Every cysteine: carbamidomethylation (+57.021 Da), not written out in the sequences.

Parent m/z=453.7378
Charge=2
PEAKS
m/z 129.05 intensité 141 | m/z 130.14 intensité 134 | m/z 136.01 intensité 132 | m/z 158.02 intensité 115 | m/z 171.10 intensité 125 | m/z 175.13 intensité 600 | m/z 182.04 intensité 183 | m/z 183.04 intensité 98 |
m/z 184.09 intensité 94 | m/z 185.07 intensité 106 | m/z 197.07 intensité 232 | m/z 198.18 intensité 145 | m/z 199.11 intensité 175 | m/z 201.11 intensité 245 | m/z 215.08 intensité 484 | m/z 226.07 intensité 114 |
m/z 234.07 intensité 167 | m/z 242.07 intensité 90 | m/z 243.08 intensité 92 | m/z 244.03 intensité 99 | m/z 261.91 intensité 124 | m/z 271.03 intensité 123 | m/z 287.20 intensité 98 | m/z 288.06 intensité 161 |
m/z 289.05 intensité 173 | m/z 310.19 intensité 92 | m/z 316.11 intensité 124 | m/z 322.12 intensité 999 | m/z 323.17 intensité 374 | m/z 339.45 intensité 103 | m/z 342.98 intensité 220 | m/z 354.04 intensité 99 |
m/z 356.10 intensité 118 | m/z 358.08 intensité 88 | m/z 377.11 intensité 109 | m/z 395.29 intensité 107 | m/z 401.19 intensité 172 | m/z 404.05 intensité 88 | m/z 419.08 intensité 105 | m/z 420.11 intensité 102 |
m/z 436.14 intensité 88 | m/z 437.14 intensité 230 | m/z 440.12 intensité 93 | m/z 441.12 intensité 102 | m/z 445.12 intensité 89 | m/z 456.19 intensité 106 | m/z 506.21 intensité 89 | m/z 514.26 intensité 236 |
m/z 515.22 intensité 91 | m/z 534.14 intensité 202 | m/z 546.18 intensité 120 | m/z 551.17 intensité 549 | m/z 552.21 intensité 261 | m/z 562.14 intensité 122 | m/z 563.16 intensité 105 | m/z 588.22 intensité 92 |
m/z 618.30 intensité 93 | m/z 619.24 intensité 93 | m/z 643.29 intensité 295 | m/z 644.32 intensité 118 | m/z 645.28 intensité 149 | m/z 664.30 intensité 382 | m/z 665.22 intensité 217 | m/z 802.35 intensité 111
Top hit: EILNDFR
Confidence in the match: 0.95
Molecular formula: C40H63N11O13
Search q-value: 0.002
Protein: Glycoside hydrolase family 42 N-terminal domain-containing protein (Tery_4433, Q10WF4)
Taxon: Trichodesmium erythraeum
Observed mass: 905.461 Da
Peak annotations:
158.02 → y1-NH3
175.13 → y1
215.08 → a2
243.08 → b2
322.12 → y2
356.10 → b3
437.14 → y3
534.14 → y4-NH3
551.17 → y4
552.21 → y4 isotope
664.30 → y5
665.22 → y5 isotope

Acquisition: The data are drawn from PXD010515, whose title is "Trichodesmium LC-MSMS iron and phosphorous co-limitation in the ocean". The sample derives from Trichodesmium erythraeum IMS101. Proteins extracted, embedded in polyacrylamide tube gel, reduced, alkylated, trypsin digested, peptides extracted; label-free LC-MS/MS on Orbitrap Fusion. Sample conditions: strain: IMS101. Peptides were produced with trypsin as the protease. Instrument | Orbitrap Fusion. Fragment m/z values are accurate only to about 0.5.